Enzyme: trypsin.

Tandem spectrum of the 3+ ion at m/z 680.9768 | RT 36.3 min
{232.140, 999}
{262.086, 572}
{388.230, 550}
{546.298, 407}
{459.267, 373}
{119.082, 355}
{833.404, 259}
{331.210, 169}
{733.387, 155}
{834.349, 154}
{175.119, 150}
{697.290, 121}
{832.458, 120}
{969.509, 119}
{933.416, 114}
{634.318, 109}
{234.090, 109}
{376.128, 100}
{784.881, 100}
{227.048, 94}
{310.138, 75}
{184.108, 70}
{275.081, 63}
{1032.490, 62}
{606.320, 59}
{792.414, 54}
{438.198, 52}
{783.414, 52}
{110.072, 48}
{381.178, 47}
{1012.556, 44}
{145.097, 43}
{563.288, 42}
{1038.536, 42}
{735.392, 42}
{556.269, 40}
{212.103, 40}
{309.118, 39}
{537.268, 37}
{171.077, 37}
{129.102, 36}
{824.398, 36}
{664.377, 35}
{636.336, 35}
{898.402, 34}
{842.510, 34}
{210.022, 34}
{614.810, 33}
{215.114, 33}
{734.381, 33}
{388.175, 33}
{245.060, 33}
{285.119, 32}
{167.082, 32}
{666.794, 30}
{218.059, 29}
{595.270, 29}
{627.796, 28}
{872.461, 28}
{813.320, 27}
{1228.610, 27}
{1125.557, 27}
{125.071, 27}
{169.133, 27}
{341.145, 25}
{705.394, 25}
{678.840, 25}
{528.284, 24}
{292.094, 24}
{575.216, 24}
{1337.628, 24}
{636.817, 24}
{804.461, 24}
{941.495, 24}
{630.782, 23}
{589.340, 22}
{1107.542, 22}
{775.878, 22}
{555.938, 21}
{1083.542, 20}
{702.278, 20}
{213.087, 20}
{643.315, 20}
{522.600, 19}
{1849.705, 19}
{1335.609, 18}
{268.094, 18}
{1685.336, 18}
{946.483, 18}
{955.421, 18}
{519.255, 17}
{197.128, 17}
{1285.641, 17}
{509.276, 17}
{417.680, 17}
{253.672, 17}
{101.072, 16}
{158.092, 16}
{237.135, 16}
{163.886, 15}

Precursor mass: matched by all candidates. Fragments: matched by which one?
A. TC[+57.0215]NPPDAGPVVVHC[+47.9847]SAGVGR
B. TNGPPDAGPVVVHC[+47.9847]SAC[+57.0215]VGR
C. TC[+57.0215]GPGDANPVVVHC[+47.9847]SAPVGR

A, sequence TC[+57.0215]NPPDAGPVVVHC[+47.9847]SAGVGR.

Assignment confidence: 90%
Explained peaks:
232.140,y2
262.086,b2
388.230,y4
546.298,y6
459.267,y5
833.404,y17 2+
331.210,y3
834.349,y8
175.119,y1
697.290,y7
933.416,y9
634.318,y13-H2O 2+
234.090,a2
376.128,b3
784.881,y16 2+
310.138,PPD internal
184.108,NP-CO internal
275.081,C[+57.0215]N internal
1032.490,y10
438.198,PPDAG internal
110.072,immonium H
381.178,PPDA internal
556.269,y17 3+ iso1
212.103,NP internal
537.268,PDAGPV internal
824.398,y17-H2O 2+
614.810,y12 2+
215.114,y2-NH3
813.320,b8
1228.610,y12
169.133,PV-CO internal
341.145,PDAG internal
678.840,y14 2+
528.284,y6-H2O
775.878,y16-H2O 2+
555.938,y17 3+
213.087,PD internal
643.315,y13 2+
197.128,PV internal
1285.641,y13
417.680,y8 2+
158.092,y1-NH3
237.135,VH internal